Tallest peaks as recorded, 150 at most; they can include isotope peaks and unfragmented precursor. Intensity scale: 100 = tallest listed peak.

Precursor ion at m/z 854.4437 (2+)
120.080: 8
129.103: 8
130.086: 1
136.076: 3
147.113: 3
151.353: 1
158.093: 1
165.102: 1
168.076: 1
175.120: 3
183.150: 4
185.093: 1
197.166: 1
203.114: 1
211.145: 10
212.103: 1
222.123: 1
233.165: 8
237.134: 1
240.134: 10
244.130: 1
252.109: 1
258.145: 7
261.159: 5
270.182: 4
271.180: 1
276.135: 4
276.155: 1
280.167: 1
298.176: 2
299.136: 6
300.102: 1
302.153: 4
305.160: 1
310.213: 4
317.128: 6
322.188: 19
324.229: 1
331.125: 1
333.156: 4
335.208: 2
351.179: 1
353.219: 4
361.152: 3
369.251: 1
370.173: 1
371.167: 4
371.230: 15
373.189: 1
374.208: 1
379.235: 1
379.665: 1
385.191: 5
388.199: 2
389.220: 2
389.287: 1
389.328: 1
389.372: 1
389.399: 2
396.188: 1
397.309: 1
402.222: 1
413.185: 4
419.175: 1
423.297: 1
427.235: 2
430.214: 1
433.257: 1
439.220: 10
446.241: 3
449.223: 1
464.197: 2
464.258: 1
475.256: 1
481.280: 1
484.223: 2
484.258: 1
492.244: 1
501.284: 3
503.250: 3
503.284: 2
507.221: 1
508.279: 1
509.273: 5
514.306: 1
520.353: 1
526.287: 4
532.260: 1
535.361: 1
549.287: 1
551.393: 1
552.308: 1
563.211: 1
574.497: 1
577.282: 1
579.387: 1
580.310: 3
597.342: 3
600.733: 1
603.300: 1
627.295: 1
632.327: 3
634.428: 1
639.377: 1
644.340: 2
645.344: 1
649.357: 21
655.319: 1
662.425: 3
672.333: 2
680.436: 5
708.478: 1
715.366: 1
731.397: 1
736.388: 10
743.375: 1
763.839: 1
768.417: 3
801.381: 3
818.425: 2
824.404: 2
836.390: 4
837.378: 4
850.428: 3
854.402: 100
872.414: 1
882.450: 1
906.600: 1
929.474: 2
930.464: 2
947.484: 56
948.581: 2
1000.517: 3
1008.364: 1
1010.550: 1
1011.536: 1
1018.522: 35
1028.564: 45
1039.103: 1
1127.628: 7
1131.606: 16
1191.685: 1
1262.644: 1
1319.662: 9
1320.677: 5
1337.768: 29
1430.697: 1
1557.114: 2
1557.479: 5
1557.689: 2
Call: LFQGMIAPNSPIYEK
Confidence: confident
Elemental formula: C79H122N18O22S; Calculated monoisotopic mass: 1706.8702 Da; Error: +1.6 ppm; Cleavages seen: 13 of 14; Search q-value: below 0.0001
Fragment annotation:
imm. F: 120.080
y1-H2O: 129.103
y1-NH3: 130.086
imm. Y: 136.076
y1: 147.113
internal PI-CO: 183.150
internal SP: 185.093
internal PI: 211.145
internal PN: 212.103
a2: 233.165
y2-H2O: 258.145
b2: 261.159
internal FQ: 276.135
y2: 276.155
internal SPI-H2O: 280.167
internal SPI: 298.176
internal PNS: 299.136
internal GMI: 302.153
internal QGM: 317.128
internal FQG: 333.156
internal APNS: 370.173
internal GMIA: 373.189
internal PIY: 374.208
b3: 389.220
internal PNSP: 396.188
internal QGMI: 430.214
y3: 439.220
b4: 446.241
internal FQGM: 464.197
internal PIYE: 503.250
internal PNSPI: 509.273
a5: 549.287
y4: 552.308
b5: 577.282
y5-NH3: 632.327
y5: 649.357
internal PNSPIY: 672.333
y13-H2O++: 715.366
y6: 736.388
y7: 850.428
y8-H2O: 929.474
y8-NH3: 930.464
y8: 947.484
y9-H2O: 1000.517
y9: 1018.522
y10: 1131.606
y11: 1262.644
y12: 1319.662
y12 13C: 1320.677
y13-NH3: 1430.697
Likely interfering peptide: EKLPLVPLSVELENK/2 at m/z 854.50, with b3 371.230, y4 503.284, b6 680.436, y6 731.397, y7 818.425, y9 1028.564, y10 1127.628, y12 1337.768

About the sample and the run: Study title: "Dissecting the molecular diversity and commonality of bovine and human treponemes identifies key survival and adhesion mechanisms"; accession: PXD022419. Conditions of this sample: organism: Treponema phagedenis; material: cell pellet. Digestion: trypsin. Instrument for these spectra: Q Exactive.